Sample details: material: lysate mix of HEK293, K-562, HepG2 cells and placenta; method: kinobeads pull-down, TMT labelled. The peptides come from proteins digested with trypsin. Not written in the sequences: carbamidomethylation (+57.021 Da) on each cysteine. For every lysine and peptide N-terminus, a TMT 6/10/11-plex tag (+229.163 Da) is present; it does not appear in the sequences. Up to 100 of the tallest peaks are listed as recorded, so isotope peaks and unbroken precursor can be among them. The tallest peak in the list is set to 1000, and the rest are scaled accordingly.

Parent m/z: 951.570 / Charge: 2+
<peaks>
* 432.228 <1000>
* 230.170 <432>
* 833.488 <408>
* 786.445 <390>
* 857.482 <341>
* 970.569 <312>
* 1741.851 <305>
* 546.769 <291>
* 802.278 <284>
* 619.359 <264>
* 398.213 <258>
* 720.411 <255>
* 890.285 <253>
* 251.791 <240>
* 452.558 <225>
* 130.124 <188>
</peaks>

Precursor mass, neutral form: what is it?
1901.125 Da. Working: subtract the proton mass 1.00728 from the m/z, then multiply by 2.

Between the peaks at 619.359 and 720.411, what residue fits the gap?
Here the gap is 101.052, a match for threonine (T) with its residue mass of 101.048.

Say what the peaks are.
intact tag 230.170; b2 432.228; y4 619.359; y5 720.411; b5 786.445; y6 833.488; b6 857.482; b7 970.569

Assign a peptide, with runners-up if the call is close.
1) SDILQALVLTGGEK (prob. 0.99)

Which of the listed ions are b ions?
b2, b5, b6 and b7.

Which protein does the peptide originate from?
5'-AMP-activated protein kinase subunit gamma-1 (PRKAG1, P54619), residues 316 to 329.

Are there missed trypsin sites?
None.

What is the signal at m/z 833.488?
The ion at m/z 833.488 is y6, corresponding to the last 6 residues (LTGGEK), charge 1+.